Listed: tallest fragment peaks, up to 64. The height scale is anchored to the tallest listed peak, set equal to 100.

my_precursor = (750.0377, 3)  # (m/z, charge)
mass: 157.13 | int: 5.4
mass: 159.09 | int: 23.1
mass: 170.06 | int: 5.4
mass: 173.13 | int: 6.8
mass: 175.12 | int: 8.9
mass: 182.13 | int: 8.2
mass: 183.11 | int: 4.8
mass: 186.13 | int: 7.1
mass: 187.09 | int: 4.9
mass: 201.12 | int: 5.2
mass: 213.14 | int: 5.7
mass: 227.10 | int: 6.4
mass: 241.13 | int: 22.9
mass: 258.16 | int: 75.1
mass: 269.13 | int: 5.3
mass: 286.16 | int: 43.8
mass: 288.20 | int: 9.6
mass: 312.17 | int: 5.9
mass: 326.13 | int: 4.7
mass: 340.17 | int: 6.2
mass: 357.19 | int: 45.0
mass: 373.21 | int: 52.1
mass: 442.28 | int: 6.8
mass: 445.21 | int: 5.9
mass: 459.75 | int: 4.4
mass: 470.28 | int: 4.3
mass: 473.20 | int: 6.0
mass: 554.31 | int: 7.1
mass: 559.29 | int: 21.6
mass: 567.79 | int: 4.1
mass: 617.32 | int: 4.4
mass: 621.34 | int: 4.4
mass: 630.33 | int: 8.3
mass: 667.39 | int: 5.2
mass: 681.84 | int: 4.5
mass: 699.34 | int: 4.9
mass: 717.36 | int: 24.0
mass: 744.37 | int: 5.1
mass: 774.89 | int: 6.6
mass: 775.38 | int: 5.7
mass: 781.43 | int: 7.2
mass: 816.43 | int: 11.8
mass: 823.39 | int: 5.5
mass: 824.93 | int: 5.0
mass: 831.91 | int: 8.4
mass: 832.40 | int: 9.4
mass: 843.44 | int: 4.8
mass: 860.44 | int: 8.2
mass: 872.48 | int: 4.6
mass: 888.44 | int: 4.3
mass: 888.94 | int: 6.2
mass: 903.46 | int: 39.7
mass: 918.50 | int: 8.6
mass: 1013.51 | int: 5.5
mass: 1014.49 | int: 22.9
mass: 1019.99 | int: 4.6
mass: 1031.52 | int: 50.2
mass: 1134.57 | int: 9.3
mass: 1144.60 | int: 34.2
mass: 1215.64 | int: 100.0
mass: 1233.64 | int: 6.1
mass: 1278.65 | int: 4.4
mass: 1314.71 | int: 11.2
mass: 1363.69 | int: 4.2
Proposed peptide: [-17.0265]-QVDFLNWEVTDHNLHELR [confident, 99%]
Mods: cyclisation to pyroglutamate on the N-terminus; Precursor error: +9.1 ppm; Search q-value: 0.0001; From protein: U3 small nucleolar ribonucleoprotein protein IMP3 (IMP3, Q9NV31); Residues: 15-32; Stretches of unproven order: Q1-D3, T10-D11, H15-E16
Peak labels: 159.09 immonium W, 175.12 y1, 183.11 a2, 288.20 y2, 326.13 b3, 445.21 a4, 459.75 y7^2, 473.20 b4, 554.31 y4, 567.79 y9^2, 617.32 y10^2, 667.39 y5, 681.84 y11^2, 774.89 y12^2, 781.43 y6, 823.39 y13-NH3^2, 831.91 y13^2, 832.40 y13^2 M+1, 888.44 y14^2, 888.94 y14^2 M+1, 918.50 y7, 1134.57 y9, 1215.64 y10-H2O, 1233.64 y10

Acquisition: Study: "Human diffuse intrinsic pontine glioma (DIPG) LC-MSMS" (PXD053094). The sample under study is from Homo sapiens. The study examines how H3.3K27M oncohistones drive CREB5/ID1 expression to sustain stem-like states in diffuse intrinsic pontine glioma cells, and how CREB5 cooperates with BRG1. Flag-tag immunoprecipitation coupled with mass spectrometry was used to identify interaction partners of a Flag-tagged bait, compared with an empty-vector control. Sample details: material: anti-Flag immunoprecipitate from whole-cell lysate; extract: Flag affinity pull-down, SDS-PAGE gel bands. The digesting enzyme was trypsin. The fragmentation method was HCD, and the measurements were made on Q Exactive HF.